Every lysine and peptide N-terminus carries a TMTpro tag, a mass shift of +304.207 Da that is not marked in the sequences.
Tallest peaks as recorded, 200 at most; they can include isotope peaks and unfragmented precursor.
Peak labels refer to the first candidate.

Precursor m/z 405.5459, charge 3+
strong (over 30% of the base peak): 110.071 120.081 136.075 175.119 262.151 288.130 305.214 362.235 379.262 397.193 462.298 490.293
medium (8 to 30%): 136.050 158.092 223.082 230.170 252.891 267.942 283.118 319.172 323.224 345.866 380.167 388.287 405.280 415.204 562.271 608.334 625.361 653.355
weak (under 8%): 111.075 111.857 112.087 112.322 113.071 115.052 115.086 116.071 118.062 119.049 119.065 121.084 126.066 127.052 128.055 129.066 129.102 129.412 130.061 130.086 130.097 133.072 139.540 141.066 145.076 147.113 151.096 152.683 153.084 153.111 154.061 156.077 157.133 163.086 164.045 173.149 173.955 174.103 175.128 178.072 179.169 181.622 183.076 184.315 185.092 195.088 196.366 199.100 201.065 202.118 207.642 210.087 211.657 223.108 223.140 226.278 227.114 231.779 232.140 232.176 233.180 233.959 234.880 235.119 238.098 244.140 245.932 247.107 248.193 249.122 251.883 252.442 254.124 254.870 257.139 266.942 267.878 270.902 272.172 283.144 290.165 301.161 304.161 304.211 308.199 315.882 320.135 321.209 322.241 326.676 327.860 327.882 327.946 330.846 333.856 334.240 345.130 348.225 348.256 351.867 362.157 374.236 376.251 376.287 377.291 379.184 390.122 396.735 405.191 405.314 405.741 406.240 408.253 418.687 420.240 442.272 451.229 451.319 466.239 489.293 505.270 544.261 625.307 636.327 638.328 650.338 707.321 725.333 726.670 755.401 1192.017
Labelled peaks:
  110.071 imm(H)
  111.075 imm(H) 13C
  112.087 imm(R-NH3)
  120.081 imm(F)
  121.084 imm(F) 13C
  136.075 imm(Y)
  158.092 y1-NH3
  175.119 y1
  199.100 y3-H2O++
  244.140 y2-H2O
  262.151 y2
  305.214 intact tag
  334.240 a1
  362.235 b1
  397.193 y3-H2O
  415.204 y3
  418.687 y6-NH3++
  462.298 a2
  490.293 b2
  544.261 y4-H2O
  562.271 y4
  625.361 a3
  636.327 b3-NH3
  653.355 b3
  707.321 y5-H2O
  725.333 y5
Best candidate: GQYFH(+15.99)SR
Match probability: 0.90
PTMs: oxidation on H5 | Formula: C48[13C]7H80N14[15N]2O15 | Explained intensity: 60% | Bond coverage: 6 of 6 | From protein: Dimethylaniline monooxygenase [N-oxide-forming] 2 (Fmo2, Q8K2I3) | Position in protein: 168-174 | Taxon: Mus musculus | Precursor neutral mass: 1213.616 Da | Order taken from the database: none

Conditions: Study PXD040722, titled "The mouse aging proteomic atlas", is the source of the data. The sample under study is from Mus musculus. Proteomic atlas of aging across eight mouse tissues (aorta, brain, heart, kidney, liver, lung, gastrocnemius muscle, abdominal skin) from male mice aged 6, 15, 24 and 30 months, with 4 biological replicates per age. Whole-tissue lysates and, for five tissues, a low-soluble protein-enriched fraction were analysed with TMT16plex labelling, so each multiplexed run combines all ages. Experimental condition: strain: C57BL/6J; genotype: wild type; mixed in run: ages 6, 15, 24 and 30 months. The digest was prepared with trypsin. Measured on Orbitrap Fusion Lumos.